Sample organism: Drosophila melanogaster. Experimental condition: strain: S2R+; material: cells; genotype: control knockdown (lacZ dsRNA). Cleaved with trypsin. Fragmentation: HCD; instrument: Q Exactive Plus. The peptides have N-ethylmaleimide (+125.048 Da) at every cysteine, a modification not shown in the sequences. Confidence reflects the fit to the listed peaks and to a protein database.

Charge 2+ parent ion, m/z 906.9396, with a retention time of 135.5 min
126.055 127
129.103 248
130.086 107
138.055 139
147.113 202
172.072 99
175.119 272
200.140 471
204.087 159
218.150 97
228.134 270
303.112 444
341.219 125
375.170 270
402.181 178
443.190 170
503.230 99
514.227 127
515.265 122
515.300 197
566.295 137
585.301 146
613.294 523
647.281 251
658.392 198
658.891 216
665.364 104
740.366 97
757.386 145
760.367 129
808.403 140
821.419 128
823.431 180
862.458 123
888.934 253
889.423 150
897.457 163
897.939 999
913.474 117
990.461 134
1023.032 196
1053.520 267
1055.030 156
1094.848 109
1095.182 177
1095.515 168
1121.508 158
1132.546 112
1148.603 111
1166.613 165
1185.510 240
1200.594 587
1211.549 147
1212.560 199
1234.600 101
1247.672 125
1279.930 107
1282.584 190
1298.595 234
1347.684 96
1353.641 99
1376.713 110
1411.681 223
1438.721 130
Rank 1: [+42.0106]-ERDAVPITEIGSQCK [medium]
Precursor neutral mass: 1811.865 Da
Annotation:
- y1-18, 129.103
- y1-17, 130.086
- y1, 147.113
- y2, 375.170
- b3, 443.190
- y3, 503.230
- b4, 514.227
- a5, 585.301
- b5, 613.294
- y5, 647.281
- y6, 760.367
- y14^2, 821.419
- b7, 823.431
- precursor-18^2, 897.939
- y8, 990.461
- b9, 1053.520
- b10-18, 1148.603
- b10, 1166.613
- y10, 1200.594
- b13, 1438.721